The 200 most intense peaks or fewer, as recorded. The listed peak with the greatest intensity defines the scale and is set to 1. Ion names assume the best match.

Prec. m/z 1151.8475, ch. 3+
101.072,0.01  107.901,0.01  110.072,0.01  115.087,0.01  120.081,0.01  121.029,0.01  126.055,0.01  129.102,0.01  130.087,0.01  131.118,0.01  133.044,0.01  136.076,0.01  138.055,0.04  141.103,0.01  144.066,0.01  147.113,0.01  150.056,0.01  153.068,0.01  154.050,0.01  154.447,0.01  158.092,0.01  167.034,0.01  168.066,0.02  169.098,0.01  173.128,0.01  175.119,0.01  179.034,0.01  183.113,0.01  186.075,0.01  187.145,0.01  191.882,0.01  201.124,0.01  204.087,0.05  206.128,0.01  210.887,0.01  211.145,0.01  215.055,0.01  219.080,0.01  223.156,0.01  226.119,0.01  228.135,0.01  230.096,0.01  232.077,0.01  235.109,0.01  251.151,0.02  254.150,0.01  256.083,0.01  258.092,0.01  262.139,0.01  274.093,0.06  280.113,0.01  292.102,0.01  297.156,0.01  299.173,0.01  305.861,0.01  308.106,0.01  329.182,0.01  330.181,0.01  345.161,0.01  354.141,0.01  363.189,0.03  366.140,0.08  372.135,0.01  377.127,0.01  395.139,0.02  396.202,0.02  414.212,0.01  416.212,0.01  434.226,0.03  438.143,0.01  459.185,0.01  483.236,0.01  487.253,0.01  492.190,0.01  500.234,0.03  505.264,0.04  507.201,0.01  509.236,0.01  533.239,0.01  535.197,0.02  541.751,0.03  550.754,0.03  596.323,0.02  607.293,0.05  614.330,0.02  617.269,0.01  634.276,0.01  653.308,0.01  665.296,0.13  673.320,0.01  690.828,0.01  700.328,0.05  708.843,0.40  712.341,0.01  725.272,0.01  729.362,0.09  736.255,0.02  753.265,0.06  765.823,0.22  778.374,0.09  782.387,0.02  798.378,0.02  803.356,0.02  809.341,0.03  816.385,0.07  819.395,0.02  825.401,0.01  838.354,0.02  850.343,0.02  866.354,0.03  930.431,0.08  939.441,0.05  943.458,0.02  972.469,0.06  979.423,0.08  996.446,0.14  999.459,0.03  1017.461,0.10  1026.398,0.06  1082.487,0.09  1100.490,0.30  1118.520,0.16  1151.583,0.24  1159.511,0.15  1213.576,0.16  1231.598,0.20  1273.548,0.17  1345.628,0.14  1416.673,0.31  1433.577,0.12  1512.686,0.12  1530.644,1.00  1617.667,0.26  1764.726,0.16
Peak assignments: 147.113 -> y1 +K, 262.139 -> y2 +D, 363.189 -> y3 +T, 434.226 -> y4 +A, 505.264 -> y5 +A, 665.296 -> y6 +C[Carbamidomethyl], 778.374 -> y7 +L, 996.446 -> y8 +W[Dioxidation], 1159.511 -> y9 +Y, 1273.548 -> y10 +N, 1433.577 -> y11 +C[Carbamidomethyl], 1530.644 -> y12 +P, 765.823 -> y12++, 1617.667 -> y13 +S, 809.341 -> y13++, 1764.726 -> y14 +F, 251.151 -> b2 +HL, 414.212 -> b3 +Y, 614.330 -> b5 +SL, 729.362 -> b6 +D, 816.385 -> b7 +S, 930.431 -> b8 +N, 1017.461 -> b9 +S, 509.236 -> b9++, 1118.520 -> b10 +T, 1231.598 -> b11 +I, 1345.628 -> b12 +N, 673.320 -> b12++, 1416.673 -> b13 +A, 708.843 -> b13++, 129.102 -> y1-H2O, 130.087 -> y1-NH3, 416.212 -> y4-H2O, 487.253 -> y5-H2O, 979.423 -> y8-NH3, 396.202 -> b3-H2O, 483.236 -> b4-H2O, 596.323 -> b5-H2O, 798.378 -> b7-H2O, 999.459 -> b9-H2O, 500.234 -> b9-H2O++, 1100.490 -> b10-H2O, 550.754 -> b10-H2O++, 1213.576 -> b11-H2O, 607.293 -> b11-H2O++, 700.328 -> b13-NH3++, 1082.487 -> b19-NH3++, 223.156 -> a2, 173.128 -> internal SL-CO, 183.113 -> internal SL-H2O, 201.124 -> internal SL, 228.135 -> internal IN, 230.096 -> internal PC[Carbamidomethyl]-CO, 232.077 -> internal C[Carbamidomethyl]A, 235.109 -> internal FS, 258.092 -> internal PC[Carbamidomethyl], 280.113 -> internal C[Carbamidomethyl]F-CO, 299.173 -> internal INA, 308.106 -> internal C[Carbamidomethyl]F, 329.182 -> internal TIN, 345.161 -> internal ALC[Carbamidomethyl], 372.135 -> internal PC[Carbamidomethyl]N, 377.127 -> internal C[Carbamidomethyl]FS-H2O, 395.139 -> internal C[Carbamidomethyl]FS, 438.143 -> internal C[Carbamidomethyl]NY, 492.190 -> internal W[Dioxidation]LC[Carbamidomethyl], 535.197 -> internal PC[Carbamidomethyl]NY, 753.265 -> internal PC[Carbamidomethyl]NYW[Dioxidation], 866.354 -> internal PC[Carbamidomethyl]NYW[Dioxidation]L, 110.072 -> immonium H, 120.081 -> immonium F, 133.044 -> immonium C(cam), 136.076 -> immonium Y
Possible identities:
- HLYSLDSNSTINALC[Carbamidomethyl]FSPC[Carbamidomethyl]NYW[Dioxidation]LC[Carbamidomethyl]AATDK, 0.90
Chemical formula: C149H221N39O50S3; Monoisotopic mass: 3452.5112 Da; Backbone bonds with an ion: 25 of 28; Taxon: Toxoplasma gondii; Residues whose order the peaks leave open: H1-L2, S4-L5, L14-C15

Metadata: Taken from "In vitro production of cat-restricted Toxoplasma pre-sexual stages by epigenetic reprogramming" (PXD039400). The study covers Homo sapiens and Toxoplasma gondii RH. Enzyme: trypsin. Mass spectrometer: Q Exactive HF.